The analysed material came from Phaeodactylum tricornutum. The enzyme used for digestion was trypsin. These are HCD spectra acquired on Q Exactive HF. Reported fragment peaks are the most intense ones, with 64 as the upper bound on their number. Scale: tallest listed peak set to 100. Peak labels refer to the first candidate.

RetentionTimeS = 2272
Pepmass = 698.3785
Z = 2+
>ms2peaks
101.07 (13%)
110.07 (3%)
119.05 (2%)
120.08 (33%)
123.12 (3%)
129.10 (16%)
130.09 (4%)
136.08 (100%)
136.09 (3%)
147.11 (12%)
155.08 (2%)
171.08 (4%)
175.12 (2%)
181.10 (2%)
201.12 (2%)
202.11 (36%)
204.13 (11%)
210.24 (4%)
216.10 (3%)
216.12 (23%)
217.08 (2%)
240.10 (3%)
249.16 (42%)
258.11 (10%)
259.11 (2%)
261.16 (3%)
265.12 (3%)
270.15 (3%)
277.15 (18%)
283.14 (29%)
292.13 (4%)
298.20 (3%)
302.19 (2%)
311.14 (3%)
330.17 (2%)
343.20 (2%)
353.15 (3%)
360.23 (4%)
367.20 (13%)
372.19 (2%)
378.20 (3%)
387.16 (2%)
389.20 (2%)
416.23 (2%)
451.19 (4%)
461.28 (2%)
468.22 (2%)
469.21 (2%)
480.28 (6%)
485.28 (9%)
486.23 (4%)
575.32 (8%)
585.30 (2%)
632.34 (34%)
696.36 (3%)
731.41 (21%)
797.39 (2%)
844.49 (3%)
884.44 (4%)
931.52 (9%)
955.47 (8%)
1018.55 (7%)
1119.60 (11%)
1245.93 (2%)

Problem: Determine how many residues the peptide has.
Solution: Number of residues: 14.

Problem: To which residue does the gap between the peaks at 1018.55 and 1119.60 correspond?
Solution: That is a gap of 101.05, so it matches threonine (T) (residue mass 101.05).

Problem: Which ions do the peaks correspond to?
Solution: y1-18 129.10 | y1-17 130.09 | imm(Y) 136.08 | y1 147.11 | internal SL 201.12 | a2 249.16 | internal YT 265.12 | b2 277.15 | y3-17 343.20 | y3 360.23 | internal GTNV 372.19 | b3 378.20 | internal TSSL 389.20 | y4 461.28 | y6 575.32 | y7 632.34 | y8 731.41 | y9 844.49 | y10 931.52 | y11 1018.55 | y12 1119.60

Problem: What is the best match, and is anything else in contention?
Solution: LYTSSLVGGGTNVK (confident)

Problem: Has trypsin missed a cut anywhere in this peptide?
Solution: Missed cleavages: none.